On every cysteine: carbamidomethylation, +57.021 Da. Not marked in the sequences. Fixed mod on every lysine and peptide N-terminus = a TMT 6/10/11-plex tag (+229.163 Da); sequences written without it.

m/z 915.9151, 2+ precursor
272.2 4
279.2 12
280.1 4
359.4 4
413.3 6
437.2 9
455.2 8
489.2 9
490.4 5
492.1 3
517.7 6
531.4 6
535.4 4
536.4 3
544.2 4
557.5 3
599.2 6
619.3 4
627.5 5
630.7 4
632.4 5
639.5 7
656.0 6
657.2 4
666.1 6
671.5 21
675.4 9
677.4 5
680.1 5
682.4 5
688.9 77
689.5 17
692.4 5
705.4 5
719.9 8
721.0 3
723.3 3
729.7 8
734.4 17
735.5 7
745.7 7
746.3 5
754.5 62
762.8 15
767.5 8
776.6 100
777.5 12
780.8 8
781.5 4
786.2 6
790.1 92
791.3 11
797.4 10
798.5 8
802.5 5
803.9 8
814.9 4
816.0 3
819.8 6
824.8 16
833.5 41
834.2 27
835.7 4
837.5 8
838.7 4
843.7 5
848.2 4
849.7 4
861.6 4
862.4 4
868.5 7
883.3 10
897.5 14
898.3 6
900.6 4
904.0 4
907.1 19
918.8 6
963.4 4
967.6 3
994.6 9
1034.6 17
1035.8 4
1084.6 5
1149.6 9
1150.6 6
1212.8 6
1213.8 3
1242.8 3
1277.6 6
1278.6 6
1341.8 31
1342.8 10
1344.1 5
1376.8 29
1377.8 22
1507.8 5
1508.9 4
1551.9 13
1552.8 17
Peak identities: 359.4 b1; 437.2 y4-H2O; 455.2 y4; 531.4 b3; 682.4 y6; 797.4 y7; 862.4 b6; 868.5 y8; 907.1 precursor-H2O++; 963.4 b7; 1034.6 b8; 1084.6 y10; 1149.6 b9; 1150.6 b9 isotope; 1277.6 b10; 1278.6 b10 isotope; 1376.8 b11; 1377.8 b11 isotope; 1507.8 b12; 1508.9 b12 isotope
Plausible peptides:
#1 ETADTDTADQVMASF	0.90
PTMs: only the fixed ones | Theoretical neutral mass: 1829.8192 Da | Precursor mass error: -1.9 ppm | Cleavages seen: 10 of 14 | Protein's organism: Homo sapiens | Precursor neutral mass: 1829.816 Da | Specificity: one end was not made by the enzyme | Order not shown by the fragments: T2-A3, D4-T5, A13-F15

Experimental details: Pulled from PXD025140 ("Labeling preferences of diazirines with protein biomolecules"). This one is from Homo sapiens. The sample: strain: SK-N-SH; material: cells; extract: streptavidin enrichment of probe-labelled proteins, tryptic peptides; fraction: fraction 1. Protease: trypsin. The peptide ions were fragmented by CID; the mass spectrometer was Orbitrap Fusion. Expect fragment mass errors of up to 0.5 m/z.